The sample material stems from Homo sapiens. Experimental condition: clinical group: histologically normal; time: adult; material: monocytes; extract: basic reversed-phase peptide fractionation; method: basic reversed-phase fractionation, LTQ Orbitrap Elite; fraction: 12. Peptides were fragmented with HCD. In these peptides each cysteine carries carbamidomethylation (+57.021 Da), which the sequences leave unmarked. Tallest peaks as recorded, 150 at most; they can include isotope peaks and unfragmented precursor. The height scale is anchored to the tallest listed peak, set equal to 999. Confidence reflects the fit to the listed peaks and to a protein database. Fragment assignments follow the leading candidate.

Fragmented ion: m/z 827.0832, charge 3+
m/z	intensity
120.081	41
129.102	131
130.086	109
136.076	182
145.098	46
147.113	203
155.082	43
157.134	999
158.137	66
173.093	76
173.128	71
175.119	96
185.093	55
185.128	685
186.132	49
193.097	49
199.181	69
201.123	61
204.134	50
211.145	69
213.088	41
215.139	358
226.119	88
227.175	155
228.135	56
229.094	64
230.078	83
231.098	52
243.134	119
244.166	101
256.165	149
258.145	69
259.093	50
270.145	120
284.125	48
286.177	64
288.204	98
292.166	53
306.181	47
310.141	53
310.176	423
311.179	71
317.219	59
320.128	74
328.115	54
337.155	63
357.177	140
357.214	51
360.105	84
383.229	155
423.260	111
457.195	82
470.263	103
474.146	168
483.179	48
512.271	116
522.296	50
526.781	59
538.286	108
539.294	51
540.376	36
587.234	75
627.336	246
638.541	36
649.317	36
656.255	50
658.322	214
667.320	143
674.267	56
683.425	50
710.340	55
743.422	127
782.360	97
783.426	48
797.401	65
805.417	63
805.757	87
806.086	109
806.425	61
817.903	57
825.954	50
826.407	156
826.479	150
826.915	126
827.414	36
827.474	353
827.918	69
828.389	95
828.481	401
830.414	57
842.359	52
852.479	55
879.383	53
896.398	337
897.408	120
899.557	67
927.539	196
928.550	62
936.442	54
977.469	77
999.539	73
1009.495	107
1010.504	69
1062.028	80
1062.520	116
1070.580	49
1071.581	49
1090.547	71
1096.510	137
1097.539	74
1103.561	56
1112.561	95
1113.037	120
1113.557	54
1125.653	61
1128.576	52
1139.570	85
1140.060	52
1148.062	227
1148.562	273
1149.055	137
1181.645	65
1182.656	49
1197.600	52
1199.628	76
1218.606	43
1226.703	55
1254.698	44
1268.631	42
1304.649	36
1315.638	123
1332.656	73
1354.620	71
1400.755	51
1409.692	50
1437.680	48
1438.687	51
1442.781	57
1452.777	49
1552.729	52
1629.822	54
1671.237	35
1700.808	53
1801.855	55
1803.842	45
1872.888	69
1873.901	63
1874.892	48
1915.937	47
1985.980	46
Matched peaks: 147.113 -> y1 +K; 310.176 -> y2 +Y; 423.260 -> y3 +I; 538.286 -> y4 +D; 667.320 -> y5 +E; 782.360 -> y6 +D; 896.398 -> y7 +N; 1009.495 -> y8 +I; 1096.510 -> y9 +S; 1354.620 -> y11 +EE; 1552.729 -> y13 +PT; 1062.028 -> y18++; 1112.561 -> y19++ +T; 1148.062 -> y20++ +A; 185.128 -> b2 +AL; 256.165 -> b3 +A; 357.214 -> b4 +T; 683.425 -> b7 +GIR; 927.539 -> b9 +PF; 1125.653 -> b11 +PT; 1254.698 -> b12 +E; 129.102 -> y1-H2O; 130.086 -> y1-NH3; 292.166 -> y2-H2O; 649.317 -> y5-H2O; 879.383 -> y7-NH3; 1139.570 -> y20-NH3++; 1452.777 -> b14-H2O; 783.426 -> b15-H2O++; 157.134 -> a2; 145.098 -> int. AT-CO; 155.082 -> int. AT-H2O; 173.093 -> int. AT; 173.128 -> int. SI-CO; 201.123 -> int. SI; 213.088 -> int. TE-H2O; 228.135 -> int. IN; 230.078 -> int. ND; 231.098 -> int. TE; 259.093 -> int. EE; 286.177 -> int. LAT; 360.105 -> int. DED; 457.195 -> int. PTEE; 474.146 -> int. NDED; 120.081 -> imm. F; 136.076 -> imm. Y; 158.137 -> a2 isotope; 186.132 -> b2 isotope; 311.179 -> y2 isotope; 539.294 -> y4 isotope; 897.408 -> y7 isotope; 928.550 -> b9 isotope; 1010.504 -> y8 isotope; 1148.562 -> y20++ isotope; 1149.055 -> y20++ 2nd isotope
Peptide matches:
1. ALATGIRPFPTEESINDEDIYK: 0.99
Mods: none
Elemental formula: C110H171N27O38
Calculated mass: 2478.2278 Da
Precursor error: -0.0 ppm
From protein: Guanine nucleotide exchange factor VAV3 (VAV3, Q9UKW4)
Species: Homo sapiens
Measured neutral mass: 2478.228 Da
Order not fixed by the main ion series: A1-L2, G5-R7, P8-F9, P10-T11